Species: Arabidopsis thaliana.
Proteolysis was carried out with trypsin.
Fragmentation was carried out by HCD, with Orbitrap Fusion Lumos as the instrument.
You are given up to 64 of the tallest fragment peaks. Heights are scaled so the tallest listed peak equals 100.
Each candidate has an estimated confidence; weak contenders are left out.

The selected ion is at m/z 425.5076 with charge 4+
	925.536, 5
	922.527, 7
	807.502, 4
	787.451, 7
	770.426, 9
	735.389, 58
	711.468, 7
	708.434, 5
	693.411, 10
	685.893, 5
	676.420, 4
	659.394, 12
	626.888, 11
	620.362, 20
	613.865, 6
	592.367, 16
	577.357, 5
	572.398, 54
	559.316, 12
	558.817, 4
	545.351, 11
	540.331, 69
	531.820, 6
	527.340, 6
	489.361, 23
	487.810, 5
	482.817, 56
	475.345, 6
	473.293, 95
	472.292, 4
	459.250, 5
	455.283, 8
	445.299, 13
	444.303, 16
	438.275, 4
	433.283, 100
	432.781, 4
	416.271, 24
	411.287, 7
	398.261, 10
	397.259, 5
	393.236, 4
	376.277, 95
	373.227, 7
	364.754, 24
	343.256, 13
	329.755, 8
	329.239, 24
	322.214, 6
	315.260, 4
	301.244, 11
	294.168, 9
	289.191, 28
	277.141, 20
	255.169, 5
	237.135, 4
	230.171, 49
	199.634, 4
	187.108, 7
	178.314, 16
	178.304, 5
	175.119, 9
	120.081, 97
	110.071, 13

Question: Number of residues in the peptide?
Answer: 11 amino acid residues.

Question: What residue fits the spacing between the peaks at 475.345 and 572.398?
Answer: Spacing 97.053 -> proline (P), residue mass 97.053.

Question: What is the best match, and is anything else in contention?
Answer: (tmt)-VSGFDVHRPVK(tmt) 0.99

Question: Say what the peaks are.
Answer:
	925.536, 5 none
	922.527, 7 none
	807.502, 4 none
	787.451, 7 none
	770.426, 9 none
	735.389, 58 b_5
	711.468, 7 y_4-NH3
	708.434, 5 none
	693.411, 10 none
	685.893, 5 y_10²⁺
	676.420, 4 none
	659.394, 12 none
	626.888, 11 none
	620.362, 20 b_4
	613.865, 6 y_8²⁺
	592.367, 16 a_4
	577.357, 5 none
	572.398, 54 y_3
	559.316, 12 none
	558.817, 4 none
	545.351, 11 none
	540.331, 69 y_7²⁺
	531.820, 6 y_7-NH3²⁺
	527.340, 6 none
	489.361, 23 none
	487.810, 5 none
	482.817, 56 y_6²⁺
	475.345, 6 y_2
	473.293, 95 b_3
	472.292, 4 none
	459.250, 5 none
	455.283, 8 b_3-H2O
	445.299, 13 a_3
	444.303, 16 none
	438.275, 4 none
	433.283, 100 y_5²⁺
	432.781, 4 none
	416.271, 24 b_2
	411.287, 7 none
	398.261, 10 b_2-H2O
	397.259, 5 none
	393.236, 4 internal-VHR
	376.277, 95 y_1
	373.227, 7 none
	364.754, 24 y_4²⁺
	343.256, 13 none
	329.755, 8 none
	329.239, 24 b_1
	322.214, 6 y_6³⁺
	315.260, 4 none
	301.244, 11 a_1
	294.168, 9 internal-HR
	289.191, 28 y_5³⁺
	277.141, 20 none
	255.169, 5 none
	237.135, 4 internal-VH
	230.171, 49 whole tag
	199.634, 4 none
	187.108, 7 none
	178.314, 16 none
	178.304, 5 none
	175.119, 9 none
	120.081, 97 imm. F
	110.071, 13 imm. H

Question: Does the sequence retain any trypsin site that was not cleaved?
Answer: Zero missed sites.

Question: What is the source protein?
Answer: DEAD-box ATP-dependent RNA helicase 24 (RH24, O22907), residues 218 to 228; the same sequence is also encoded elsewhere (other genes: 1).